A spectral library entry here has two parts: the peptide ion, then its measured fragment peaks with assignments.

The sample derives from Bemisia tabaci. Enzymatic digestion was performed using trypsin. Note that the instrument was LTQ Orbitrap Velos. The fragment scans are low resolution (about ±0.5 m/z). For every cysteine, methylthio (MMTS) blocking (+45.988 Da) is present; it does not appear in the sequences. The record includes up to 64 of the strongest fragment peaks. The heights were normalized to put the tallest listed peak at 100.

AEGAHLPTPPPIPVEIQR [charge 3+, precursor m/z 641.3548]
{371.6, 30} <y6++>
{377.5, 3}
{405.5, 4}
{412.5, 2}
{416.1, 8} <y3+>
{429.0, 4}
{438.0, 3}
{440.2, 3}
{441.7, 3}
{464.4, 3}
{477.4, 5}
{486.4, 20} <b10++>
{512.8, 4}
{524.9, 15} <y9++>
{525.9, 4}
{534.9, 20} <b11++>
{545.3, 8} <y4+>
{555.4, 2}
{569.2, 5}
{569.9, 2}
{573.4, 100} <y10++>
{574.2, 2}
{577.3, 16}
{579.4, 5} <b6+>
{582.1, 14} <b12-H2O++>
{582.8, 9}
{591.4, 63} <b12++>
{622.7, 2}
{623.4, 3}
{624.4, 2}
{626.0, 3}
{626.9, 9}
{629.0, 6}
{632.0, 6}
{672.6, 2}
{674.2, 4}
{674.9, 5}
{690.7, 2}
{712.5, 3}
{715.7, 2}
{729.3, 2}
{731.6, 17}
{732.3, 14}
{732.9, 9}
{740.5, 3}
{741.4, 74} <y6+>
{742.3, 15} <y6+ 13C>
{754.2, 3}
{759.3, 6} <b8-H2O+>
{777.4, 48} <b8+>
{778.3, 8} <b8+ 13C>
{781.2, 3}
{830.6, 2}
{839.6, 5}
{840.4, 2}
{854.4, 3} <y7+>
{874.3, 4}
{875.2, 3}
{951.5, 14} <y8+>
{952.5, 4} <y8+ 13C>
{1048.5, 8} <y9+>
{1049.5, 3} <y9+ 13C>
{1181.5, 13} <b12+>
{1182.5, 5} <b12+ 13C>
P(correct): 99%

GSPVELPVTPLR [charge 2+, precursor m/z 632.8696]
{313.5, 2}
{326.4, 1}
{341.5, 3}
{385.5, 8} <y3+>
{398.5, 1}
{439.4, 4}
{442.4, 1}
{452.4, 4} <b5-H2O+>
{466.4, 1}
{470.3, 10} <b5+>
{471.3, 2} <b5+ 13C>
{486.4, 6} <y4+>
{487.4, 1} <y4+ 13C>
{502.1, 11}
{502.9, 6}
{555.4, 3} <a6+>
{559.5, 2}
{561.0, 100} <y10++>
{561.8, 2}
{565.3, 19} <b6-H2O+>
{566.3, 6} <b6-H2O+ 13C>
{575.1, 2}
{576.0, 2}
{582.0, 2}
{583.3, 53} <b6+>
{584.3, 11} <b6+ 13C>
{585.4, 2}
{598.5, 1}
{604.3, 2} <y11++>
{609.0, 2}
{610.0, 1}
{611.9, 2}
{612.8, 1}
{614.6, 4}
{615.3, 6}
{616.4, 3}
{617.6, 2}
{618.6, 2}
{621.3, 4}
{623.7, 15} <p-H2O++>
{624.4, 7}
{682.4, 85} <y6+>
{683.4, 27} <y6+ 13C>
{712.3, 1}
{736.3, 1}
{737.2, 3}
{738.4, 2}
{761.4, 1}
{762.4, 2}
{775.0, 1}
{776.1, 3}
{779.4, 4} <b8+>
{780.5, 2} <b8+ 13C>
{795.5, 21} <y7+>
{796.5, 7} <y7+ 13C>
{825.6, 2}
{826.5, 2}
{862.5, 2}
{866.3, 2}
{880.3, 7} <b9+>
{881.4, 3} <b9+ 13C>
{924.5, 14} <y8+>
{925.5, 6} <y8+ 13C>
{1023.4, 1}
P(correct): 99%

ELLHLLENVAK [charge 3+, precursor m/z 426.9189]
{129.2, 2}
{147.1, 2}
{197.1, 3}
{199.1, 1}
{200.2, 1}
{214.2, 1}
{216.2, 1}
{218.1, 15} <y2+>
{225.2, 3} <b2-H2O+>
{280.8, 5} <y5++>
{281.4, 2}
{317.5, 3}
{337.6, 55} <y6++>
{338.6, 4}
{351.6, 77}
{356.5, 1}
{394.0, 5} <y7++>
{414.4, 2}
{415.5, 99}
{416.3, 6}
{418.2, 2}
{431.4, 18} <y4+>
{432.4, 3} <y4+ 13C>
{453.6, 5}
{462.4, 34} <y8++>
{472.9, 7} <b8-H2O++>
{473.5, 3}
{475.3, 5} <b4-H2O+>
{476.4, 1} <b4-H2O+ 13C>
{499.8, 2}
{508.4, 12}
{510.0, 2}
{510.9, 1}
{518.9, 25} <y9++>
{522.3, 29} <b9-H2O++>
{542.4, 4} <y5-H2O+>
{543.3, 3}
{557.7, 7}
{558.3, 4}
{560.3, 100} <y5+>
{561.3, 11} <y5+ 13C>
{582.5, 2}
{588.3, 43} <b5-H2O+>
{589.4, 7} <b5-H2O+ 13C>
{622.5, 2}
{701.4, 14} <b6-H2O+>
{702.3, 2} <b6-H2O+ 13C>
{706.3, 1}
{830.5, 4} <b7-H2O+>
{944.4, 3}
{945.4, 3}
P(correct): 99%

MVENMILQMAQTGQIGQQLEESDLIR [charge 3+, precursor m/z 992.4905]
{516.3, 15} <y4+>
{603.4, 23} <y5+>
{701.1, 33}
{718.4, 23} <b6+>
{732.4, 33} <y6+>
{736.4, 73}
{775.4, 27}
{793.6, 16} <y14++>
{815.5, 14}
{844.1, 45} <y15++>
{845.2, 32}
{861.4, 31} <y7+>
{862.4, 33}
{908.0, 43} <y16++>
{934.7, 28}
{935.7, 12}
{943.6, 56} <y17++>
{944.5, 18}
{959.4, 27} <b8+>
{960.4, 16} <b8+ 13C>
{974.5, 48} <y8+>
{975.4, 21} <y8+ 13C>
{976.6, 15}
{980.7, 16}
{981.5, 13}
{999.9, 14}
{1001.2, 14}
{1009.0, 14} <y18++>
{1049.2, 16} <b19-H2O++>
{1058.2, 25} <b19++>
{1064.5, 14}
{1073.2, 51} <y19++>
{1074.0, 14}
{1084.3, 18}
{1090.4, 17} <b9+>
{1091.4, 17}
{1102.5, 13} <y9+>
{1121.1, 24}
{1122.6, 17} <b20++>
{1129.7, 50} <y20++>
{1130.7, 15}
{1161.4, 14} <b10+>
{1162.4, 17}
{1177.8, 14}
{1178.5, 15}
{1186.2, 27} <y21++>
{1187.7, 15}
{1230.7, 29} <b22++ or y10+>
{1287.5, 50} <y11+>
{1288.5, 44} <y11+ 13C>
{1289.6, 29}
{1290.5, 15}
{1336.6, 13}
{1344.7, 40} <b24++>
{1345.5, 12}
{1390.6, 14} <b12+>
{1391.6, 23}
{1393.1, 30}
{1400.8, 33} <y12+>
{1401.4, 100} <b25++>
{1402.1, 100}
{1403.5, 30}
{1404.5, 42}
{1405.7, 21}
P(correct): 99%

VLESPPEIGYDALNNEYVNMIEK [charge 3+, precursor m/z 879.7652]
{429.3, 16} <b4+>
{634.3, 78} <y5+>
{731.5, 20}
{733.4, 58} <y6+>
{734.4, 22} <y6+ 13C>
{752.4, 19} <b7+>
{797.5, 20}
{841.0, 19}
{849.4, 15}
{850.5, 16}
{860.3, 15}
{861.3, 22}
{862.6, 49} <b16-H2O++>
{863.5, 16}
{865.4, 100} <b8+>
{866.4, 27} <b8+ 13C>
{868.2, 59}
{896.4, 81} <y7+>
{897.4, 25} <y7+ 13C>
{902.3, 16}
{908.5, 16}
{912.1, 23}
{929.3, 27}
{934.6, 17}
{935.4, 33}
{936.3, 18}
{943.4, 29} <y16++>
{953.0, 34} <b17++>
{957.2, 17}
{993.7, 17}
{998.9, 17} <y17-H2O++>
{1002.3, 28} <b18++>
{1003.1, 28}
{1007.5, 29} <y8-H2O+>
{1025.5, 36} <y8+>
{1035.7, 16}
{1042.5, 17}
{1057.2, 19}
{1085.4, 29} <b10+>
{1087.5, 21}
{1088.3, 16}
{1096.5, 45}
{1105.1, 62} <y19++>
{1107.7, 15}
{1114.5, 34}
{1123.6, 27}
{1125.1, 68} <b20++>
{1139.5, 68} <y9+>
{1140.4, 29} <y9+ 13C>
{1148.5, 39} <y20++>
{1180.0, 33}
{1181.2, 62}
{1181.9, 27}
{1182.6, 21} <b11-H2O+>
{1204.6, 28}
{1213.2, 43} <y21++>
{1236.4, 23}
{1237.6, 24}
{1246.2, 18} <b22++>
{1253.5, 48} <y10+>
{1254.6, 23} <y10+ 13C>
{1271.4, 32} <b12+>
{1313.5, 22}
{1384.5, 26} <b13+>
P(correct): 99%